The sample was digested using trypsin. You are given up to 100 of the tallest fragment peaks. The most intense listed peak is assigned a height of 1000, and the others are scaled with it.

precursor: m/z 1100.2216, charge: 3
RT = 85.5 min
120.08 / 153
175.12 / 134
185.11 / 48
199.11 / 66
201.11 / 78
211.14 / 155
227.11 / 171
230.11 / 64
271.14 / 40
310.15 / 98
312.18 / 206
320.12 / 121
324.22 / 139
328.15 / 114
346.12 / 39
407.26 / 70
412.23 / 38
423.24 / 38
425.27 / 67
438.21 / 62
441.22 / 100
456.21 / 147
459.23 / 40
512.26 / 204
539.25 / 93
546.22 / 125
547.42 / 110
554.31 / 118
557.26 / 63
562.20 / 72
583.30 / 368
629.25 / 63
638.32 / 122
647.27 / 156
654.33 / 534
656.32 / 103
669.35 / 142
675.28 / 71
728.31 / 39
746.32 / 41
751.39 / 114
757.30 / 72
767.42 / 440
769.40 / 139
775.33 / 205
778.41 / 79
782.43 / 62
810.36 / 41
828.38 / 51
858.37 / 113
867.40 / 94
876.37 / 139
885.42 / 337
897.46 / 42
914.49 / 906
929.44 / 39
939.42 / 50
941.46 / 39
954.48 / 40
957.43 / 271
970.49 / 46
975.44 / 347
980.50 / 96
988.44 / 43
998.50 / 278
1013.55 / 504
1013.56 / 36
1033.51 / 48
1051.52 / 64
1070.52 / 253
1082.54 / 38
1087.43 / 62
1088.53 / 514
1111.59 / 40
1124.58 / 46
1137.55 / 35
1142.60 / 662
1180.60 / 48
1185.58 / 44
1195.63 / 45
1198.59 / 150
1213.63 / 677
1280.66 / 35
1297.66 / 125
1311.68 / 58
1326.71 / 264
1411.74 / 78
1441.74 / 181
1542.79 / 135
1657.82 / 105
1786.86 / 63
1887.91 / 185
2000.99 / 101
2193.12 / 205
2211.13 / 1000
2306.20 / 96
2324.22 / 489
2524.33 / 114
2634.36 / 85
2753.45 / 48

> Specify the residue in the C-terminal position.
R, arginine.

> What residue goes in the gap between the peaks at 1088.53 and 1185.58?
Difference 97.05, in line with proline (P) (residue mass 97.05).

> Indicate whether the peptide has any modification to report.
No, there is none to report.

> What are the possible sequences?
FGDPETQTVLPLLTEDTDLAEVFLAAAEHR
Confidence in the match: very high
Alternatives: none close

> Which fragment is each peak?
120.08 [immonium F]; 175.12 [y1]; 211.14 [internal LP]; 230.11 [internal TQ]; 312.18 [y2]; 320.12 [b3]; 328.15 [internal PET]; 346.12 [internal TED]; 441.22 [y3]; 456.21 [internal PETQ]; 512.26 [y4]; 546.22 [b5]; 557.26 [internal PETQT]; 583.30 [y5]; 629.25 [b6-H2O]; 647.27 [b6]; 654.33 [y6]; 669.35 [internal PLLTED]; 767.42 [y7]; 775.33 [b7]; 858.37 [b8-H2O]; 876.37 [b8]; 885.42 [y16-NH3^2]; 897.46 [y8-NH3]; 914.49 [y8]; 957.43 [b9-H2O]; 975.44 [b9]; 1013.55 [y9]; 1070.52 [b10-H2O]; 1088.53 [b10]; 1124.58 [y10-H2O]; 1142.60 [y10]; 1185.58 [b11]; 1195.63 [y11-H2O]; 1213.63 [y11]; 1280.66 [b12-H2O]; 1326.71 [y12]; 1411.74 [b13]; 1441.74 [y13]; 1542.79 [y14]; 1657.82 [y15]; 1786.86 [y16]; 1887.91 [y17]; 2000.99 [y18]; 2193.12 [y20-H2O]; 2211.13 [y20]; 2306.20 [y21-H2O]; 2324.22 [y21]; 2524.33 [y23]; 2634.36 [y24-H2O]; 2753.45 [y25]

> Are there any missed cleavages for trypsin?
The peptide contains none.

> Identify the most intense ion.
At m/z 2211.13 the ion is y20, which denotes the last 20 residues (PLLTEDTDLAEVFLAAAEHR), charge 1+.

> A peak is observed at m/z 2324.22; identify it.
m/z 2324.22: y21, the last 21 residues (LPLLTEDTDLAEVFLAAAEHR), charge 1+.

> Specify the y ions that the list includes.
y1, y2, y3, y4, y5, y6, y7, y8, y9, y10, y11, y12, y13, y14, y15, y16, y17, y18, y20, y21, y23 and y25.